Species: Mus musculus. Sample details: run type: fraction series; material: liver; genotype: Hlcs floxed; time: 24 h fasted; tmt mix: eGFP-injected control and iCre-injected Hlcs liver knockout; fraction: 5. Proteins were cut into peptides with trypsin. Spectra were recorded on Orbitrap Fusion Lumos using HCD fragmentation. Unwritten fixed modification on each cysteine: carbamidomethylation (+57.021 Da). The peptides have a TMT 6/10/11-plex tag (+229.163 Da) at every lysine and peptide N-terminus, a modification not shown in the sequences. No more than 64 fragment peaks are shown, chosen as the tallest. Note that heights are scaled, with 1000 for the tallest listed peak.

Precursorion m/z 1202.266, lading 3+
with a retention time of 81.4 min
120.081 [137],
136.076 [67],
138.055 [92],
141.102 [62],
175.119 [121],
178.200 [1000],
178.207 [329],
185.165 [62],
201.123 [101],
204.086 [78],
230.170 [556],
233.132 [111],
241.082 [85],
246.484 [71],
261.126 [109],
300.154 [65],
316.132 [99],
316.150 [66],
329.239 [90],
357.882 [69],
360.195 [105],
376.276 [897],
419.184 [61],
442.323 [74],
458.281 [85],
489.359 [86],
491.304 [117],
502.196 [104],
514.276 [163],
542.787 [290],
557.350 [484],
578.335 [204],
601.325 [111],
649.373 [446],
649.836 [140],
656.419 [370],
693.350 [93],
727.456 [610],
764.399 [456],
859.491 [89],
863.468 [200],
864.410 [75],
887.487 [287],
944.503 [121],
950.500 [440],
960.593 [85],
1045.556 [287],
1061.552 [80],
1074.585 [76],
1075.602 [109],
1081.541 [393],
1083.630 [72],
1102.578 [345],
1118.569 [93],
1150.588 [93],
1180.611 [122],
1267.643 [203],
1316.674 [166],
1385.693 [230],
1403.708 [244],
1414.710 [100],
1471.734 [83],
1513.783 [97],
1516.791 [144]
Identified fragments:
- 376.276: y1+
- 491.304: y2+
- 578.335: y3+
- 649.373: y4+
- 764.399: y5+
- 863.468: y6+
- 950.500: y7+
- 1081.541: y8+
- 1180.611: y9+
- 1267.643: y10+
- 1414.710: y11+
- 1471.734: y12+
- 329.239: b1+
- 442.323: b2+
- 557.350: b3+
- 656.419: b4+
- 727.456: b5+
- 887.487: b6+
- 944.503: b7+
- 1045.556: b8+
- 1102.578: b9+
- 1316.674: b11+
- 1403.708: b12+
- 1516.791: b13+
- 1385.693: b12-H2O+
- 859.491: a6+
- 1074.585: a9+
- 201.123: internal-SI
- 233.132: internal-IM(ox)-CO
- 261.126: internal-IM(ox)
- 316.150: internal-DSI
- 360.195: internal-M(ox)LV
- 120.081: immonium F
- 230.170: cleaved tag
Peptide: VLDVACGTGVDSIM(ox)LVEEGFSVMSVDASDK
Probability: 99%
Modified residues: oxidation on M14; Formula: C148[13C]8H256N34[15N]2O54S3; Share of listed intensity explained: 68%; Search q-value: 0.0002; Protein match: Glycine N-methyltransferase (Gnmt, Q9QXF8); Position in protein: 61-90; Species: Mus musculus; Observed mass: 3603.776 Da; Order not fixed by the main ion series: V10-D11, M14-E18